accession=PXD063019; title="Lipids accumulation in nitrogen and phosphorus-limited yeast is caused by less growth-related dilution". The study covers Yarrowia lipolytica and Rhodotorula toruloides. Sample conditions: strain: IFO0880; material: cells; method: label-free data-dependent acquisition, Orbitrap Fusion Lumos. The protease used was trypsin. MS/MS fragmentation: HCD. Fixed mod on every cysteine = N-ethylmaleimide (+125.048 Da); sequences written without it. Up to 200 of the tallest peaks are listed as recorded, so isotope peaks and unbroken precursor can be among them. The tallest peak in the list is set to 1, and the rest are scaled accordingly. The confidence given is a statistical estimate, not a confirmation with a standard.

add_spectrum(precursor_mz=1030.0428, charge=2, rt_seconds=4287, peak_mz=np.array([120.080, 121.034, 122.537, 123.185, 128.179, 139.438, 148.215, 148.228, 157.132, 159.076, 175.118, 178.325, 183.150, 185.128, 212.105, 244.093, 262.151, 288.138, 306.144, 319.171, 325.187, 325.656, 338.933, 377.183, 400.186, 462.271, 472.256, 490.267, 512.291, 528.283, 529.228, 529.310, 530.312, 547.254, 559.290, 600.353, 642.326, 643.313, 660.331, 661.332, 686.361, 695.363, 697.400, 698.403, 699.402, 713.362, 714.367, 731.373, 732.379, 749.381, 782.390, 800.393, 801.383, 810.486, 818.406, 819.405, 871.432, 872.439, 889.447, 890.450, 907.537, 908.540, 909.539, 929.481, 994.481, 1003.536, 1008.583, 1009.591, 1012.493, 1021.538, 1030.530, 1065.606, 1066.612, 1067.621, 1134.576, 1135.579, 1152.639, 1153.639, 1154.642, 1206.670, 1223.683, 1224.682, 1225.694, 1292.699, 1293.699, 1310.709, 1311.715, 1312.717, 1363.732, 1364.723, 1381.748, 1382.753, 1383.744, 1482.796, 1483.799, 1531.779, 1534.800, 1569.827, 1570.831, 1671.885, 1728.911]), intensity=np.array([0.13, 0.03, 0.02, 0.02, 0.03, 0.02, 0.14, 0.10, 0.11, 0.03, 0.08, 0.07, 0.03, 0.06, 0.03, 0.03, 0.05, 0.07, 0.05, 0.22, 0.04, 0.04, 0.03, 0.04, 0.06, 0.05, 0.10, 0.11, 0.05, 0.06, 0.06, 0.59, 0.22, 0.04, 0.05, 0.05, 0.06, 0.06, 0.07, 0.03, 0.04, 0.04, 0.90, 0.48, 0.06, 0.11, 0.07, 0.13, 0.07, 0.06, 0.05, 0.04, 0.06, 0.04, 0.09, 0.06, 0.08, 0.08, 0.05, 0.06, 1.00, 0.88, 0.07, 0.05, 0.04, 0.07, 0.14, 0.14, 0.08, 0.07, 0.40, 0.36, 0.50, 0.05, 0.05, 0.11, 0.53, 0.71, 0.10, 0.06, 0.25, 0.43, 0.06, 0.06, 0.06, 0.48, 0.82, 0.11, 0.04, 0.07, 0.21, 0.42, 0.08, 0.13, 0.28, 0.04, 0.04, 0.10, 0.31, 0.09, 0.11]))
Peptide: ALFGTSTASASGTPLPAPIGSR
Posterior probability: 99%
Alternative assignments: none
Chemical formula: C90H147N25O30; Calculated monoisotopic mass: 2058.0746 Da; Precursor error: -1.7 ppm; Intensity explained: 62%; Termini: one end was not made by the enzyme; Residues whose order the peaks leave open: A1-L2, F3-T5, P18-I19
Marked peaks:
907.537  y9
697.400  y7
908.540  y9 isotope
1153.639  y12 isotope
529.310  y5
1152.639  y12
1310.709  y14
698.403  y7 isotope
1065.606  y11
1223.683  y13
319.171  y3
530.312  y5 isotope
1381.748  y15
1008.583  y10
1009.591  y10 isotope
120.080  imm(F)
1482.796  y16
731.373  b8-H2O
490.267  b5
157.132  a2
1569.827  y17
1154.642  y12 2nd isotope
472.256  b5-H2O
818.406  b9-H2O
175.118  y1
1364.723  y15-NH3
1021.538  prec-NH3++
660.331  b7-H2O
732.379  b8-H2O isotope
909.539  y9 2nd isotope
185.128  b2
1293.699  y14-H2O isotope
1292.699  y14-H2O
819.405  b9-H2O isotope
749.381  b8
890.450  b10-H2O isotope
699.402  y7 2nd isotope
462.271  a5
600.353  y6
559.290  b6-H2O
889.447  b10-H2O
929.481  y20-NH3++
262.151  y2
306.144  FGT internal
1363.732  y15-H2O
810.486  y8
994.481  b11
661.332  b7-H2O isotope
159.076  GT internal